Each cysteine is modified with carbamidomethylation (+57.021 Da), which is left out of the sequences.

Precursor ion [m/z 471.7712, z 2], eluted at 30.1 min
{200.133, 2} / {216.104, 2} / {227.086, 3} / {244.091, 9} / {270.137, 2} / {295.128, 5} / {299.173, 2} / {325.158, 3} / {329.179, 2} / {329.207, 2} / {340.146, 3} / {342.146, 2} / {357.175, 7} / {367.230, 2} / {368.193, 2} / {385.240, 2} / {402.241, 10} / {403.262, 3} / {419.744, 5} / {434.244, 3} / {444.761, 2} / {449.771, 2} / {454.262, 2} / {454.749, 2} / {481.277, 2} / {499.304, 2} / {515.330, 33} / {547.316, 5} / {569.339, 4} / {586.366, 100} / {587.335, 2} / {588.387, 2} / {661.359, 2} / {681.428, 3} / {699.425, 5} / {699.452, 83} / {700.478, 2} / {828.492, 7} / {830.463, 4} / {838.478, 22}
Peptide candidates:
  NEIALNIR (confidence 99%)
Formula: C40H71N13O13
Calculated monoisotopic mass: 941.5294 Da
Precursor mass error: -1.7 ppm
Bond coverage: 5 of 7
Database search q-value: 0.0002
From protein: Ketol-acid reductoisomerase (NADP(+)) (ilvC, B8GXW2)
Location: 92-99
Protein's organism: Caulobacter vibrioides
Precursor neutral mass: 941.528 Da
Residues the ladder does not order: N6-R8
Identified fragments: b2 at 244.091; internal-ALN at 299.173; a3 at 329.179; b3-NH3 at 340.146; b3 at 357.175; y3 at 402.241; y4 at 515.330; y5-NH3 at 569.339; y5 at 586.366; y6 at 699.452; y7 at 828.492

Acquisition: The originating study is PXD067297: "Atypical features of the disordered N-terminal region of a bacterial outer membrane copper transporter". Origin (species): Caulobacter vibrioides NA1000. The protein sample was treated with trypsin for digestion. For these measurements the instrument was timsTOF Pro.